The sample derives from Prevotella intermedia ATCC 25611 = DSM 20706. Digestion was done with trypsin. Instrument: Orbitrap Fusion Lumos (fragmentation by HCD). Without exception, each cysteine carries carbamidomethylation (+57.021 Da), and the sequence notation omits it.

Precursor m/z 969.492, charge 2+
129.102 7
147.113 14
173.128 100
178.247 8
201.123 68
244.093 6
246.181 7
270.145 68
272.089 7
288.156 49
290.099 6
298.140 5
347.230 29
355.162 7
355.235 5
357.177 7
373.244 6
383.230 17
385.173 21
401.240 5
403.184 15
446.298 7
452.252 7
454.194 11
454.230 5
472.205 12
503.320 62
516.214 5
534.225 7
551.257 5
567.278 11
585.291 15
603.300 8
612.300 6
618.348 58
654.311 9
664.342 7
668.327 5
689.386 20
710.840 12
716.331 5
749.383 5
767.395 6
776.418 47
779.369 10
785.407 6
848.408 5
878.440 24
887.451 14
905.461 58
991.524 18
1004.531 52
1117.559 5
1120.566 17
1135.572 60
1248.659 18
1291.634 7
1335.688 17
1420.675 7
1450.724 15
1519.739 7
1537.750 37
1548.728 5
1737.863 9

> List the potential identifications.
TVSISDSLMVESAN(+0.98)GVTVK, secure

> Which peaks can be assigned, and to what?
129.10 y1-H2O
147.11 y1
173.13 a2
201.12 b2
244.09 int. AN(+0.98)G
246.18 y2
270.15 b3-H2O
272.09 int. SDS-H2O
288.16 b3
290.10 int. SDS
347.23 y3
373.24 a4
383.23 b4-H2O
401.24 b4
403.18 int. SISD
446.30 y4
503.32 y5
585.29 b6-H2O
603.30 b6
618.35 y6
689.39 y7
776.42 y8
785.41 b8-H2O
887.45 y9-H2O
905.46 y9
1004.53 y10
1117.56 y11-H2O
1135.57 y11
1248.66 y12
1335.69 y13
1450.72 y14
1519.74 y15-H2O
1537.75 y15
1737.86 y17

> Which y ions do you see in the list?
y1, y2, y3, y4, y5, y6, y7, y8, y9, y10, y11, y12, y13, y14, y15 and y17.

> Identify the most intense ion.
m/z 173.128 is a2: the first 2 residues (TV), charge 1+, minus CO.

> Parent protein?
DJ-1 family protein (CTI16_01115, A0A2G8I2Q2), residues 33 to 51; number of other genes with the same peptide: 5.

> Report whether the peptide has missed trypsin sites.
No, none.